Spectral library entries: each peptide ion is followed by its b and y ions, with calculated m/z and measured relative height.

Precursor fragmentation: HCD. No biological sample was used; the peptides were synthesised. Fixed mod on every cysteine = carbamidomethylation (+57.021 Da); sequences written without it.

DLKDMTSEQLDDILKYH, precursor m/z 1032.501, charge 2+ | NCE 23
156.077, 724 "y1"
319.140, 653 "y2"
357.213, 74 "b3"
447.235, 424 "y3"
472.240, 277 "b4"
560.319, 167 "y4"
603.281, 165 "b5"
673.403, 266 "y5"
704.328, 139 "b6"
788.430, 280 "y6"
854.398, 85 "y14 2+"
903.457, 191 "y7"
918.446, 438 "y15 2+"
920.403, 194 "b8"
954.967, 1000 "b16 2+"
974.988, 774 "y16 2+"
1016.541, 231 "y8"
1144.600, 128 "y9"
1161.546, 85 "b10"
1276.573, 185 "b11"
1360.674, 184 "y11"
1391.599, 197 "b12"
1461.722, 157 "y12"
1504.684, 128 "b13"
1617.768, 190 "b14"
1707.789, 113 "y14"
1745.863, 167 "b15"

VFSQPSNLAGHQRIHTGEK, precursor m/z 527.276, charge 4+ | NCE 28
147.113, 72 "y1"
247.144, 125 "b2"
334.176, 21 "b3"
369.200, 18 "y9 3+"
434.225, 29 "y4"
462.235, 26 "b4"
548.957, 522 "y15 3+"
553.297, 18 "y9 2+"
571.283, 20 "y5"
581.807, 79 "y10 2+"
591.976, 28 "b16 3+"
617.326, 158 "y11 2+"
620.654, 70 "y17 3+"
669.677, 52 "y18 3+"
673.868, 59 "y12 2+"
684.367, 38 "y6"
730.889, 76 "y13 2+"
760.362, 22 "b7"
774.406, 92 "y14 2+"
822.932, 1000 "y15 2+"
840.469, 20 "y7"
873.446, 17 "b8"
886.961, 26 "y16 2+"
887.461, 21 "b16 2+"

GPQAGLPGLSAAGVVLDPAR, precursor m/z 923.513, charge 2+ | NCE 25
155.081, 7 "b2"
175.119, 6 "y1"
283.140, 53 "b3"
343.209, 182 "y3"
354.177, 64 "b4"
411.199, 74 "b5"
458.236, 32 "y4"
524.283, 532 "b6"
571.320, 24 "y5"
621.336, 23 "b7"
661.875, 91 "y14 2+"
670.388, 44 "y6"
678.357, 16 "b8"
718.417, 19 "y15 2+"
782.446, 7 "y17 2+"
791.441, 65 "b9"
826.478, 36 "y8"
846.476, 7 "y18 2+"
878.473, 22 "b10"
897.515, 44 "y9"
949.510, 11 "b11"
968.552, 35 "y10"
1020.547, 16 "b12"
1055.584, 105 "y11"
1168.668, 11 "y12"
1176.637, 20 "b14"
1225.690, 33 "y13"
1275.706, 10 "b15"
1322.743, 1000 "y14"
1388.790, 9 "b16"
1435.827, 30 "y15"
1492.848, 67 "y16"
1503.817, 38 "b17"
1563.885, 36 "y17"

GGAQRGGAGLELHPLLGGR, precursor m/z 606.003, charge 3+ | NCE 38
115.050, 1 "b2"
175.119, 45 "y1"
186.087, 8 "b3"
232.140, 9 "y2"
289.162, 41 "y3"
306.695, 52 "y6 2+"
314.146, 3 "b4"
356.678, 9 "b9 2+"
375.224, 37 "y7 2+"
402.246, 113 "y4"
413.220, 19 "b10 2+"
470.247, 25 "b5"
477.741, 22 "b11 2+"
515.330, 101 "y5"
527.268, 9 "b6"
584.290, 9 "b7"
602.813, 31 "b13 2+"
612.383, 1000 "y6"
651.339, 3 "b14 2+"
655.327, 16 "b8"
707.881, 3 "b15 2+"
712.349, 92 "b9"
749.442, 91 "y7"
825.433, 79 "b10"
862.526, 22 "y8"
954.475, 465 "b11"
991.568, 15 "y9"
1067.559, 177 "b12"
1204.618, 21 "b13"

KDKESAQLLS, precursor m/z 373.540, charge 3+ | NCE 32
106.050, 1000 "y1"
219.134, 72 "y2"
244.129, 151 "b2"
330.172, 110 "b6 2+"
372.224, 78 "b3"
394.201, 83 "b7 2+"
501.267, 96 "b4"
588.299, 100 "b5"
659.336, 161 "b6"
787.394, 438 "b7"
900.479, 88 "b8"

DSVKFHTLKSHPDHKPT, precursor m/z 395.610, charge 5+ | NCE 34
120.066, 89 "y1"
203.066, 122 "b2"
217.118, 1000 "y2"
232.122, 4 "y6 3+"
241.640, 63 "y4 2+"
277.808, 8 "y7 3+"
299.153, 20 "y5 2+"
306.819, 11 "y8 3+"
345.213, 119 "y3"
347.680, 471 "y6 2+"
357.682, 25 "b6 2+"
387.212, 39 "y10 3+"
408.206, 23 "b7 2+"
416.209, 42 "y7 2+"
420.895, 46 "y11 3+"
427.563, 9 "b11 3+"
459.725, 29 "y8 2+"
459.914, 8 "b12 3+"
464.748, 11 "b8 2+"
466.581, 39 "y12 3+"
482.272, 93 "y4"
498.256, 9 "b13 3+"
515.604, 46 "y13 3+"
523.773, 46 "y9 2+"
558.302, 45 "y14 3+"
577.298, 20 "b5"
580.315, 27 "y10 2+"
591.325, 54 "y15 3+"
597.299, 47 "y5"
630.838, 21 "y11 2+"
694.352, 51 "y6"
699.368, 12 "y12 2+"
714.357, 14 "b6"
815.405, 12 "b7"
815.410, 12 "b14 2+"
918.443, 6 "y8"

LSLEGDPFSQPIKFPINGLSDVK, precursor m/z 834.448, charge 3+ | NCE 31
147.113, 162 "y1"
201.123, 520 "b2"
246.181, 136 "y2"
314.207, 104 "b3"
443.250, 109 "b4"
609.348, 125 "y11 2+"
618.346, 95 "y6"
714.417, 135 "y13 2+"
732.389, 110 "y7"
821.962, 83 "y15 2+"
845.473, 94 "y8"
942.525, 364 "y9"
944.022, 1000 "y17 2+"
1001.536, 250 "y18 2+"
1030.047, 449 "y19 2+"
1089.594, 170 "y10"
1094.568, 760 "y20 2+"
1151.110, 171 "y21 2+"
1194.626, 194 "y22 2+"
1427.826, 265 "y13"

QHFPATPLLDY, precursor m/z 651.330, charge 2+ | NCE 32
182.081, 710 "y1"
266.125, 410 "b2"
297.108, 935 "y2"
341.669, 61 "b6 2+"
390.195, 376 "b7 2+"
410.192, 197 "y3"
413.193, 1000 "b3"
446.737, 107 "b8 2+"
503.279, 34 "b9 2+"
510.246, 18 "b4"
523.276, 15 "y4"
581.283, 112 "b5"
620.329, 365 "y5"
682.331, 882 "b6"
721.377, 35 "y6"
779.383, 17 "b7"
892.468, 695 "b8"
1005.552, 212 "b9"
1120.579, 72 "b10"

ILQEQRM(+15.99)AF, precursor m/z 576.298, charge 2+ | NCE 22
166.086, 100 "y1"
227.175, 495 "b2"
237.123, 84 "y2"
355.234, 254 "b3"
384.159, 43 "y3"
458.239, 196 "b7 2+"
463.213, 793 "y7 2+"
484.277, 97 "b4"
493.758, 754 "b8 2+"
519.755, 331 "y8 2+"
540.260, 185 "y4"
612.335, 55 "b5"
668.318, 228 "y5"
768.436, 59 "b6"
797.361, 583 "y6"
915.472, 81 "b7"
925.420, 1000 "y7"
986.509, 73 "b8"
1038.504, 148 "y8"

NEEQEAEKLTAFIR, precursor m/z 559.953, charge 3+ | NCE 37
175.119, 325 "y1"
244.093, 176 "b2"
288.203, 79 "y2"
373.135, 67 "b3"
424.771, 111 "y7 2+"
435.271, 245 "y3"
489.293, 39 "y8 2+"
506.309, 451 "y4"
524.811, 88 "y9 2+"
589.332, 132 "y10 2+"
607.356, 1000 "y5"
653.362, 60 "y11 2+"
717.883, 77 "y12 2+"
720.440, 724 "y6"
782.404, 35 "y13 2+"
848.535, 345 "y7"
977.578, 231 "y8"
1048.615, 213 "y9"
1177.658, 129 "y10"